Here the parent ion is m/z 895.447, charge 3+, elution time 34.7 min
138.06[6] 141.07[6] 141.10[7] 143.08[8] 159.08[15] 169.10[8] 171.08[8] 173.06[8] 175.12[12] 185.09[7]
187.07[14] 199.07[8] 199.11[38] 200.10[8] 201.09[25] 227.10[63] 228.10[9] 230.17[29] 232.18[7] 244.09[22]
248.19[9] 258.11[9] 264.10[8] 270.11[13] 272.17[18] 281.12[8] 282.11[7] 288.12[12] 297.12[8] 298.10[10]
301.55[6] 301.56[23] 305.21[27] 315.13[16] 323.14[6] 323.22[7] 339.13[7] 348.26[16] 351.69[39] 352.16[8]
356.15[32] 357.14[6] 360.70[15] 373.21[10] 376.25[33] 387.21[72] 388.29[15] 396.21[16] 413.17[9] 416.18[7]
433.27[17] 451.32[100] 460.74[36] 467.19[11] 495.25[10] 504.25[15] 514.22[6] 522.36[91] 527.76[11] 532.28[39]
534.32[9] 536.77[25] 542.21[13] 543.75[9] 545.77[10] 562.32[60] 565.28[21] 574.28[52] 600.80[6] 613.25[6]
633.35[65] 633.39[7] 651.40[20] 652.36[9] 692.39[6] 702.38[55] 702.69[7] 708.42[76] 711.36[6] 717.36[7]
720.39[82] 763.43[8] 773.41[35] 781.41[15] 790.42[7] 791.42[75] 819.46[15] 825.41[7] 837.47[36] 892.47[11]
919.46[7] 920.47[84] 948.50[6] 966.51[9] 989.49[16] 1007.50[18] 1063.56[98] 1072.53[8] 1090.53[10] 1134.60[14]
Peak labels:
ion	m/z
y1	451.32
y7	1063.56
y2	522.36
b7	920.47
b5	720.39
y4	708.42
b6	791.42
b4	633.35
internal PE	227.10
b3	562.32
b5-H2O	702.38
y7 2+	532.28
internal PE-CO	199.11
y5	837.47
b6-H2O	773.41
b1	376.25
internal PEE	356.15
intact tag	305.21
internal EA	201.09
internal ADG	244.09
y3	651.40
b8	1007.50
b2	433.27
a1	348.26
internal GAAD	315.13
b8-H2O	989.49
y5-H2O	819.46
internal AS	159.08
y8	1134.60
internal GE	187.07
internal PEEGE	542.21
internal EAS-H2O	270.11
internal EAS	288.12
a7	892.47
b9-H2O	1090.53
a3	534.32
y6	966.51
internal GEA	258.11
internal PEEG	413.17
internal AA	143.08
internal AP	169.10
internal GAA	200.10
internal DG	173.06
a6	763.43
y3-H2O	633.39
internal AP-CO	141.10
a5	692.39
internal AS-H2O	141.07
internal PEEGEA	613.25
y6-H2O	948.50
Candidate peptides:
* [TMTpro]-AGEASAESTGAADGAAPEEGEAK[TMTpro] [firm]
Mods: a TMTpro tag on the N-terminus and a TMTpro tag on K23; Calculated monoisotopic mass: 2683.3070 Da; Intensity explained: 68%; Measured neutral mass: 2683.319 Da

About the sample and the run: The origin of the sample is Mus musculus. Recorded for this sample: material: brain. Digest: trypsin. The spectra come from Q Exactive HF, and fragmentation was by HCD.